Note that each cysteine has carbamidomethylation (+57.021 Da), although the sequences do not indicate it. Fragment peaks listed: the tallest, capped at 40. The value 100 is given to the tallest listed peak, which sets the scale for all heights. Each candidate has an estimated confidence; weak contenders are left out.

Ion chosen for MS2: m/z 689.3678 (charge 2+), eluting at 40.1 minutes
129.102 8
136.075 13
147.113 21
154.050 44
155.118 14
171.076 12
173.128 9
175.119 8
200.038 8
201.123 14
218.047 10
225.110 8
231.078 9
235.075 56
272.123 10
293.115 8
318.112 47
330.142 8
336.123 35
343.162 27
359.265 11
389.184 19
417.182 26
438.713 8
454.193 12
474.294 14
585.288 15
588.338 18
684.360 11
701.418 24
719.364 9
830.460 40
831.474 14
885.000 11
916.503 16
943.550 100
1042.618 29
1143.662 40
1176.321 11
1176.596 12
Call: SM(ox)TVLELNDLVK, very strong
Chemical formula: C59H104N14O21S
Calculated mass: 1376.7221 Da
Share of listed intensity explained: 67%
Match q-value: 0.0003
Neutral mass: 1376.721 Da
Peak labels: 129.10 (y1-H2O+); 147.11 (y1+); 171.08 (b2-CH4SO+); 173.13 (int TV-CO); 201.12 (int TV); 235.08 (b2+); 272.12 (b3-CH4SO+); 318.11 (b3-H2O+); 336.12 (b3+); 343.16 (int LND); 359.27 (y3+); 417.18 (b4-H2O+); 474.29 (y4+); 588.34 (y5+); 701.42 (y6+); 830.46 (y7+); 943.55 (y8+); 1042.62 (y9+); 1143.66 (y10+)

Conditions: Cleavage enzyme: trypsin. Peptides were fragmented with HCD and the spectra were recorded on Q Exactive HF.